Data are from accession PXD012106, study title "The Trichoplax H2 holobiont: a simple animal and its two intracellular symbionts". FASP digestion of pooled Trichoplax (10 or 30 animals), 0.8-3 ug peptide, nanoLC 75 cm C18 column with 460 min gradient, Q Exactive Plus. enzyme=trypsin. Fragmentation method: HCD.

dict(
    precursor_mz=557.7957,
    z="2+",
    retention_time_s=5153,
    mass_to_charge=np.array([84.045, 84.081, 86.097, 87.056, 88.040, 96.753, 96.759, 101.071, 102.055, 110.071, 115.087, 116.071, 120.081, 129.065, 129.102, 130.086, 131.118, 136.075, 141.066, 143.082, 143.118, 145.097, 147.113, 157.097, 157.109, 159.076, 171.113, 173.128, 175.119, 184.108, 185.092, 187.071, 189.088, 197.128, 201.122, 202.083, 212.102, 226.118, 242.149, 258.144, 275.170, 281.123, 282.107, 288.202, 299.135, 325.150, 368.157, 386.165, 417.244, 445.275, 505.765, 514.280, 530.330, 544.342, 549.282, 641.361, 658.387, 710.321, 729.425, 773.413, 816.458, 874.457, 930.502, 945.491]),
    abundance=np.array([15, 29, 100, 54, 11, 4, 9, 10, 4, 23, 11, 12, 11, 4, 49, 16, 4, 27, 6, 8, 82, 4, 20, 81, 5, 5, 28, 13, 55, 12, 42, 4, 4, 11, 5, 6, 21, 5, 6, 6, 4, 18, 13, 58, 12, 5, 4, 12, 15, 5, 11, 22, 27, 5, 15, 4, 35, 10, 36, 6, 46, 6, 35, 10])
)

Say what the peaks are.
175.12 → y1
288.20 → y2
417.24 → y3
530.33 → y4
658.39 → y5
729.43 → y6
816.46 → y7
930.50 → y8
514.28 → y9^2
185.09 → b2
299.14 → b3
386.17 → b4
157.11 → y1-18
641.36 → y5-17
505.77 → y9-17^2
281.12 → b3-18
282.11 → b3-17
368.16 → b4-18
157.10 → a2
549.28 → prec-17^2
141.07 → internal-SA-18
159.08 → internal-SA
184.11 → internal-PN-28
202.08 → internal-NS
212.10 → internal-PN
242.15 → internal-QL
84.05 → immonium E-18
86.10 → immonium L/I
87.06 → immonium N
101.07 → immonium Q
102.06 → immonium E

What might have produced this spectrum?
SPNSAQLELR - very strong

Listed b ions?
b2, b3 and b4.